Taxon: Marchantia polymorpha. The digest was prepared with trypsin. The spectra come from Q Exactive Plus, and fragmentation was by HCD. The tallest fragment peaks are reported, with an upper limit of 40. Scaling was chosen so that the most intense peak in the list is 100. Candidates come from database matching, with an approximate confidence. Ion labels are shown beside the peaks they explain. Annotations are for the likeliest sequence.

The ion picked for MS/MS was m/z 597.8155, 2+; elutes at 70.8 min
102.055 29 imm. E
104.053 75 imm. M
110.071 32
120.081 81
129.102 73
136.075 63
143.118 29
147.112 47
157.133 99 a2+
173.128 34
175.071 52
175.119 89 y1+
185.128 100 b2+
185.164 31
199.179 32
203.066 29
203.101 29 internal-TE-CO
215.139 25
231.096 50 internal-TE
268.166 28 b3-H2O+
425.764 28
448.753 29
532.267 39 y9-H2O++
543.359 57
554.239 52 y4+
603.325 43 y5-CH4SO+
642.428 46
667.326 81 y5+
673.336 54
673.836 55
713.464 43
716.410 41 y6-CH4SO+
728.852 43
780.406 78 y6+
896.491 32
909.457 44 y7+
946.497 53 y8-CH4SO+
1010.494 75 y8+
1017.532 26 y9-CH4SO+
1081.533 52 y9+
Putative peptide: IATELIMM(ox)TR
Certainty: uncertain
Other candidates: IATELIM(ox)MTR - uncertain
The fragments leave the site open.
Source protein: Nuclear cap-binding protein subunit 1 (AXG93_620s1100, A0A176VS48); Organism: Marchantia polymorpha